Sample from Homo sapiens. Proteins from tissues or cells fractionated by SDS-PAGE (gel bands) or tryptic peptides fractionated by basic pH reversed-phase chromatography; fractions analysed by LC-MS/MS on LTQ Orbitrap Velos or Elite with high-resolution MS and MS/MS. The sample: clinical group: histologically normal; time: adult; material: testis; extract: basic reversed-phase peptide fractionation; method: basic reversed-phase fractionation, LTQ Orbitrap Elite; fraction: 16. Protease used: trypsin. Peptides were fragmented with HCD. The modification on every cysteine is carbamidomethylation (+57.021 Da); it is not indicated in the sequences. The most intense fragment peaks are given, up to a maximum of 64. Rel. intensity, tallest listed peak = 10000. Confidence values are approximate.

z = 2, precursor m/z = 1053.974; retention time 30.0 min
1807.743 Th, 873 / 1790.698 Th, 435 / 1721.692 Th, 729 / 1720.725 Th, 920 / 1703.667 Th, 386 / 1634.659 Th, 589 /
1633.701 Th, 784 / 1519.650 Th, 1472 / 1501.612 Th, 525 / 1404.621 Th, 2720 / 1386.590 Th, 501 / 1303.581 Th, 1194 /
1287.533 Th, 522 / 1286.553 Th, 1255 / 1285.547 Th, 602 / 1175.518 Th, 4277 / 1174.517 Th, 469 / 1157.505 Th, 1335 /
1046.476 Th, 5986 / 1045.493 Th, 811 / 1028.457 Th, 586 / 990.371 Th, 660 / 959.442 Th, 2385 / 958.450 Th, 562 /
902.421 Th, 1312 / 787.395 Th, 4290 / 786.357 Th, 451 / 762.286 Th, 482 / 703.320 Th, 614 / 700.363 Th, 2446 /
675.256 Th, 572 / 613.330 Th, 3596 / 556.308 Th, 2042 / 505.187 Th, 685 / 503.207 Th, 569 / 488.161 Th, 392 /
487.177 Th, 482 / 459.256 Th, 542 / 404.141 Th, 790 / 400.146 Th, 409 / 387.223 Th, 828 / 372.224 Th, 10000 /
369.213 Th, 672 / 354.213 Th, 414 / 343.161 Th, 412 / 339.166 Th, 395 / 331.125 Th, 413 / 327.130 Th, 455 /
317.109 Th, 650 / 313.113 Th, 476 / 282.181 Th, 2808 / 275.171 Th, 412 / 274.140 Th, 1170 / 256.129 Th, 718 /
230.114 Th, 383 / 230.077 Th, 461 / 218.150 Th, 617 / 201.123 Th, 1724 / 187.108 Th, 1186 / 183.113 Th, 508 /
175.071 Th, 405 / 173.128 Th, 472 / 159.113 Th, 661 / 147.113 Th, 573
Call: LSVSSNDTQESGN(+0.98)SSGPSPGAK (confidence 0.99)
Mods: deamidation on N13; Molecular formula: C83H135N25O39; Calculated monoisotopic mass: 2105.9349 Da; Share of listed intensity explained: 85%; Backbone bonds with an ion: 20 of 21; Protein match: Brefeldin A-inhibited guanine nucleotide-exchange protein 1 (ARFGEF1, Q9Y6D6); Position in protein: 393-414; Organism: Homo sapiens; Precursor neutral mass: 2105.933 Da; Residues the ladder does not order: L1-S2
Ions assigned:
1807.743 Th, 873 "y19" / 1790.698 Th, 435 "unassigned" / 1721.692 Th, 729 "unassigned" / 1720.725 Th, 920 "y18" / 1703.667 Th, 386 "unassigned" / 1634.659 Th, 589 "unassigned" /
1633.701 Th, 784 "y17" / 1519.650 Th, 1472 "y16" / 1501.612 Th, 525 "unassigned" / 1404.621 Th, 2720 "y15" / 1386.590 Th, 501 "unassigned" / 1303.581 Th, 1194 "y14" /
1287.533 Th, 522 "unassigned" / 1286.553 Th, 1255 "y14-NH3" / 1285.547 Th, 602 "unassigned" / 1175.518 Th, 4277 "y13" / 1174.517 Th, 469 "unassigned" / 1157.505 Th, 1335 "y13-H2O" /
1046.476 Th, 5986 "y12" / 1045.493 Th, 811 "unassigned" / 1028.457 Th, 586 "y12-H2O" / 990.371 Th, 660 "unassigned" / 959.442 Th, 2385 "y11" / 958.450 Th, 562 "unassigned" /
902.421 Th, 1312 "y10" / 787.395 Th, 4290 "y9" / 786.357 Th, 451 "b8-H2O" / 762.286 Th, 482 "unassigned" / 703.320 Th, 614 "b7" / 700.363 Th, 2446 "y8" /
675.256 Th, 572 "unassigned" / 613.330 Th, 3596 "y7" / 556.308 Th, 2042 "y6" / 505.187 Th, 685 "unassigned" / 503.207 Th, 569 "unassigned" / 488.161 Th, 392 "unassigned" /
487.177 Th, 482 "unassigned" / 459.256 Th, 542 "y5" / 404.141 Th, 790 "internal SSND" / 400.146 Th, 409 "unassigned" / 387.223 Th, 828 "b4" / 372.224 Th, 10000 "y4" /
369.213 Th, 672 "b4-H2O" / 354.213 Th, 414 "y4-H2O" / 343.161 Th, 412 "unassigned" / 339.166 Th, 395 "internal GPSP" / 331.125 Th, 413 "internal NDT" / 327.130 Th, 455 "unassigned" /
317.109 Th, 650 "internal SND" / 313.113 Th, 476 "internal NDT-H2O" / 282.181 Th, 2808 "b3-H2O" / 275.171 Th, 412 "y3" / 274.140 Th, 1170 "internal SVS" / 256.129 Th, 718 "internal SVS-H2O" /
230.114 Th, 383 "internal TQ" / 230.077 Th, 461 "internal ND" / 218.150 Th, 617 "y2" / 201.123 Th, 1724 "b2" / 187.108 Th, 1186 "internal SV" / 183.113 Th, 508 "b2-H2O" /
175.071 Th, 405 "internal SS" / 173.128 Th, 472 "a2" / 159.113 Th, 661 "internal SV-CO" / 147.113 Th, 573 "y1"